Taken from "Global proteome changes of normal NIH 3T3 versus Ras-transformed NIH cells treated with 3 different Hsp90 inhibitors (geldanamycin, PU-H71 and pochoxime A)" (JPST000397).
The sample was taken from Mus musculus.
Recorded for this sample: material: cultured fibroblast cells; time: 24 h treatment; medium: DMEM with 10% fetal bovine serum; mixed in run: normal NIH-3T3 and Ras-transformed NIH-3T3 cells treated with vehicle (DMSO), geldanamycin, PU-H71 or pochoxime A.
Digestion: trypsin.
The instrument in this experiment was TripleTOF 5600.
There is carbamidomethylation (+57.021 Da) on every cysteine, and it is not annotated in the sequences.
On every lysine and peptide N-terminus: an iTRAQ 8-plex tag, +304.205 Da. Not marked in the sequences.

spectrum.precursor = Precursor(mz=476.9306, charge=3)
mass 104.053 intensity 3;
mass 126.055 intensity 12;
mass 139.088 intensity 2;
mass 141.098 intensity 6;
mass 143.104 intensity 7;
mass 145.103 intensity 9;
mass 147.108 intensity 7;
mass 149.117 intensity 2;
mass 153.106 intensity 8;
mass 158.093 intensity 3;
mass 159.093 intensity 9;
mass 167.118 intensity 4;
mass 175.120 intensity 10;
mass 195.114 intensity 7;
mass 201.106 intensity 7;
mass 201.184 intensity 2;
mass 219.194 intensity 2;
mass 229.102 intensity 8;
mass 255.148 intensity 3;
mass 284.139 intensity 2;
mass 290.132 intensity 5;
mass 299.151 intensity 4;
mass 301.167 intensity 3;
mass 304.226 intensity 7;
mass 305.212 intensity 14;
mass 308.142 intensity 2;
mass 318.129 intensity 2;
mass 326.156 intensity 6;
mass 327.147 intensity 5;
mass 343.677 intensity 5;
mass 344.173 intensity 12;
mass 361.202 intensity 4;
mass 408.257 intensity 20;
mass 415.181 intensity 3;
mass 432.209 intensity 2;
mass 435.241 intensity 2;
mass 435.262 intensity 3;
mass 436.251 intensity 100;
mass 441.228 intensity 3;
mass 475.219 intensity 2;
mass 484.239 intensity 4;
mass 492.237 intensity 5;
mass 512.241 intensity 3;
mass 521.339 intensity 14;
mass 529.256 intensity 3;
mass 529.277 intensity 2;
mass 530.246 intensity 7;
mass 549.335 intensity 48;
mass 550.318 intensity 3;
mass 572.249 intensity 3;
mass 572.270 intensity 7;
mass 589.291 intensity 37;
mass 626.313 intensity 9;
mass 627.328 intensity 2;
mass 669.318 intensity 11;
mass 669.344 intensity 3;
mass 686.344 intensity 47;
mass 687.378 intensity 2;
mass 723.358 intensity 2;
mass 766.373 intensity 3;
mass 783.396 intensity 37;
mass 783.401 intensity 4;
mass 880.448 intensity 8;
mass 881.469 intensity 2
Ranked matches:
  MLPPPPMWR | 99%
Modified residues: only the fixed ones
Theoretical neutral mass: 1427.7724 Da
Precursor mass error: -1.7 ppm
Bonds covered: 8 of 8
Protein's organism: Mus musculus
Measured neutral mass: 1427.770 Da
Order not shown by the fragments: none
Identified fragments:
175.12,y1
361.20,y2
492.24,y3
589.29,y4
686.34,y5
343.68,y5++
783.40,y6
880.45,y7
436.25,b1
549.34,b2
158.09,y1-NH3
344.17,y2-NH3
475.22,y3-NH3
572.27,y4-NH3
669.32,y5-NH3
766.37,y6-NH3
432.21,y7-NH3++
408.26,a1
521.34,a2
167.12,int. PP-CO
195.11,int. PP
201.11,int. PM-CO
229.10,int. PM
290.13,int. MW-CO
318.13,int. MW
326.16,int. PPM
415.18,int. PMW
104.05,M immonium
159.09,W immonium
305.21,intact tag